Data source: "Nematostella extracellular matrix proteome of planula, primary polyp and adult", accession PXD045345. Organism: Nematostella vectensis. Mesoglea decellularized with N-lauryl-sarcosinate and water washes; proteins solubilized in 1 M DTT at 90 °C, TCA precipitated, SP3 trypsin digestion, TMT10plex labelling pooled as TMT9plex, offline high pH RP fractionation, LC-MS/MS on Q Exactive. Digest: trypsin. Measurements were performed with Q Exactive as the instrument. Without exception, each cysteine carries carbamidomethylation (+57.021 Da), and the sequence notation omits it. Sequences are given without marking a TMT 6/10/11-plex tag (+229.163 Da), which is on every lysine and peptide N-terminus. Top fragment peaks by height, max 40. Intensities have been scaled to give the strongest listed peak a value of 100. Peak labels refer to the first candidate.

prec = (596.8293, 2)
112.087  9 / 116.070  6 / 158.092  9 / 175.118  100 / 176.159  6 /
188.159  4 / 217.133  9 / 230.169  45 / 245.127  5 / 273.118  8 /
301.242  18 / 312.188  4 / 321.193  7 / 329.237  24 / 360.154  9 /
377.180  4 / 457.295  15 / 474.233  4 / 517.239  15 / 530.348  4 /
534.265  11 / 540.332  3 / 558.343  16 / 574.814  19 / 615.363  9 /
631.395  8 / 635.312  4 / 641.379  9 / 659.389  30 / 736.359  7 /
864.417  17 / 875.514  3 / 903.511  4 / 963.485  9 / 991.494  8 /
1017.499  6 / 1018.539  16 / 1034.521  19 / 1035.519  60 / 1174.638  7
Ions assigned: imm. R-NH3 at 112.087, y1-NH3 at 158.092, y1 at 175.118, int. PF-CO at 217.133, intact tag at 230.169, int. PF at 245.127, y2-NH3 at 273.118, a1 at 301.242, b1 at 329.237, int. PFD at 360.154, b2 at 457.295, y4-NH3 at 517.239, a3 at 530.348, y4 at 534.265, b3-H2O at 540.332, b3 at 558.343, a4 at 631.395, y5 at 635.312, b4-H2O at 641.379, b4 at 659.389, y6 at 736.359, y7 at 864.417, a6 at 875.514, b6 at 903.511, b7 at 1018.539
Interpretation: VQTTPFDR, confident
Modifications: only the fixed ones
Formula: C50[13C]4H86N13[15N]O16
Theoretical neutral mass: 1191.6451 Da
Error: -0.9 ppm
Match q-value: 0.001